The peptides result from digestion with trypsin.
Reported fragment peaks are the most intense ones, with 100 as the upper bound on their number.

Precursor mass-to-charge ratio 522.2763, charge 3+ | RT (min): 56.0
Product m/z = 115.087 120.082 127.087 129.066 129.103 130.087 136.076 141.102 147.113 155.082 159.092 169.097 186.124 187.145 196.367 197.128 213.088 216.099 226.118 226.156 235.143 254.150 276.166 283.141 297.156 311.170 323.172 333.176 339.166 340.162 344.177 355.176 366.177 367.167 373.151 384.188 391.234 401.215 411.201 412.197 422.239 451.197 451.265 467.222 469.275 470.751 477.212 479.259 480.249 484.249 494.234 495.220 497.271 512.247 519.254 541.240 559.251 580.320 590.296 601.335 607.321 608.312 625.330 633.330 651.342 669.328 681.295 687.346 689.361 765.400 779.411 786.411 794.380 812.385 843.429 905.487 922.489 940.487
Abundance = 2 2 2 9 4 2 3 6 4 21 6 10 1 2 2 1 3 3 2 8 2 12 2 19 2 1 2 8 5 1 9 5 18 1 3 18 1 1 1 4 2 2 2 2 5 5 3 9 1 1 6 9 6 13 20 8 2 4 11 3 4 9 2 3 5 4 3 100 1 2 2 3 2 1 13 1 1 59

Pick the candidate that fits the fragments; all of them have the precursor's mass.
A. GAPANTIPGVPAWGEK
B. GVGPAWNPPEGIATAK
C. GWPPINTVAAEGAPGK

Option A: GAPANTIPGVPAWGEK.

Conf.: 99%
Peak identities: 687.346: y6, 940.487: y9, 155.082: internal PG, 519.254: y4, 283.141: internal PAN, 384.188: internal PANT, 512.247: b6, 843.429: y8, 254.150: internal PGV, 590.296: y5, 169.097: internal AP, 129.066: b2, 344.177: y6++, 495.220: b6-NH3, 608.312: b7-NH3, 541.240: internal PAWGE, 333.176: y3, 497.271: internal PANTI, 494.234: b6-H2O, 159.092: immonium W, 141.102: internal AP-CO, 470.751: y9++, 355.176: internal PAW, 129.103: y1-H2O, 412.197: internal PAWG, 669.328: y6-H2O, 147.113: y1, 607.321: b7-H2O, 786.411: y7, 216.099: internal NT, 373.151: internal WGE, 422.239: internal PGVPA, 130.087: y1-NH3, 226.118: b3, 779.411: b9, 297.156: b4, 625.330: b7, 127.087: internal PG-CO, 922.489: y9-H2O, 197.128: internal VP, 484.249: a6, 411.201: b5